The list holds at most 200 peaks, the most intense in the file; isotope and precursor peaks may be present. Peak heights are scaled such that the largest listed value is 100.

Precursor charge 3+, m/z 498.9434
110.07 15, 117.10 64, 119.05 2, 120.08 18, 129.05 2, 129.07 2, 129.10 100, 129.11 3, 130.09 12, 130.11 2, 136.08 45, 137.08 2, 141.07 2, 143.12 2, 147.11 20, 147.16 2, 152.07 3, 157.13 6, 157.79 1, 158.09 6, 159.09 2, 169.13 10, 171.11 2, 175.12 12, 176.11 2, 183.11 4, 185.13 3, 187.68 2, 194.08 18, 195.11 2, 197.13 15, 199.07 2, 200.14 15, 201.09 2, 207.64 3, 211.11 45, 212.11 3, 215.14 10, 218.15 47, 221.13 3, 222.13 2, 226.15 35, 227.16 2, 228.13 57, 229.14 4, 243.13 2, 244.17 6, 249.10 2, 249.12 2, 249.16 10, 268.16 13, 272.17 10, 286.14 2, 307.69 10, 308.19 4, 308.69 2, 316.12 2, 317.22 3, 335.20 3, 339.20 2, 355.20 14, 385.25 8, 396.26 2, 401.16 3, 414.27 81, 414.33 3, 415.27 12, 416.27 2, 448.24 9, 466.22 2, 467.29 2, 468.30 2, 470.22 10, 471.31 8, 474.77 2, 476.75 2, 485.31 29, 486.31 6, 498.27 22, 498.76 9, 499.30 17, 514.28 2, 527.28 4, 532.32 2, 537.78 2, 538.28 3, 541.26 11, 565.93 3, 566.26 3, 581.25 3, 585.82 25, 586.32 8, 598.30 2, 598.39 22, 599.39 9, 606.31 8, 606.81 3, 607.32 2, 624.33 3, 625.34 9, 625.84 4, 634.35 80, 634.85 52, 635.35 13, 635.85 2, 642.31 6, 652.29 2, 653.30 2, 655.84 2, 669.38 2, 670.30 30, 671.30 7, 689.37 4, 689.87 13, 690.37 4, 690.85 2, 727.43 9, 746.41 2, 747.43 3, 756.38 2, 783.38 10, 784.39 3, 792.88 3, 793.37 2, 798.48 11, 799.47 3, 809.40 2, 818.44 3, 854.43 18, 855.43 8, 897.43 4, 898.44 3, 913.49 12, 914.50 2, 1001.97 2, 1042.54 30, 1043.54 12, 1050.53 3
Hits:
* VQPKEDAELAPVAK (firm)
Modifications: none | Calculated mass: 1493.8090 Da | Share of listed intensity explained: 66% | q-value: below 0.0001 | From protein: Staphylococcal nuclease domain-containing protein 1 (NEMVEDRAFT_v1g183195, A7RXU0) | Position in protein: 367-380 | Taxon: Nematostella vectensis
Identified fragments: y1 147.11, y2 218.15, y3 317.22, y4 414.27, y4²⁺ 207.64, y5 485.31, y6 598.39, y7 727.43, y8 798.48, y9 913.49, y10 1042.54, y11²⁺ 585.82, y12²⁺ 634.35, b2 228.13, b8 897.43, y1-H2O 129.10, y1-NH3 130.09, y4-H2O 396.26, y12-H2O²⁺ 625.34, y13-H2O²⁺ 689.37, y13-NH3²⁺ 689.87, b2-NH3 211.11, a2 200.14, internal VA-CO 143.12, internal LA-CO 157.13, internal PV-CO 169.13, internal VA 171.11, internal LA 185.13, internal PV 197.13, internal AE 201.09, internal EL-CO 215.14, internal PK 226.15, internal EL 243.13, internal APV 268.16, internal EDA 316.12, internal APVA 339.20, internal PKE 355.20, internal PKED 470.22, internal PKEDA 541.26, internal PKEDAE 670.30, y1-H2O isotope 130.11, b2-NH3 isotope 212.11, internal PK isotope 227.16, b2 isotope 229.14, y4 isotope 415.27, y5 isotope 486.31, y11²⁺ isotope 586.32, y6 isotope 599.39, y12-H2O²⁺ isotope 625.84, y12²⁺ isotope 634.85, y12²⁺ 2nd isotope 635.35, y12²⁺ 3rd isotope 635.85, internal PKEDAE isotope 671.30, y13-NH3²⁺ isotope 690.37, b8 isotope 898.44, y9 isotope 914.50, y10 isotope 1043.54

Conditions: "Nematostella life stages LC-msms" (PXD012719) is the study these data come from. The sample was taken from Nematostella vectensis. The sample was digested using trypsin. Spectra were recorded on Q Exactive using HCD fragmentation.